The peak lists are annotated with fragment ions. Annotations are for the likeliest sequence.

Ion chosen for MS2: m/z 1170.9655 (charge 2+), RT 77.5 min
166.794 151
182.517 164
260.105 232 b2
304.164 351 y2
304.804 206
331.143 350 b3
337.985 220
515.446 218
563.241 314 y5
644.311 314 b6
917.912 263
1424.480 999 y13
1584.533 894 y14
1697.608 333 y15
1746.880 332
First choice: C[Carbamidomethyl]VAEALLC[Carbamidomethyl]NGQDDC[Carbamidomethyl]GDGSDER (90%)
PTMs: carbamidomethylation on C1, carbamidomethylation on C8 and carbamidomethylation on C14 | Formula: C88H141N29O40S3 | Precursor error: +4.8 ppm | Matched intensity: 71% | Protein match: Prolow-density lipoprotein receptor-related protein 1 (Lrp1, Q91ZX7) | Protein positions: 2918-2938 | Species: Mus musculus | Precursor neutral mass: 2339.916 Da

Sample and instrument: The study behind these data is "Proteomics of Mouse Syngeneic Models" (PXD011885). The sample under study is from Mus musculus. Digestion enzyme: trypsin. Spectra were recorded on Q Exactive using HCD fragmentation.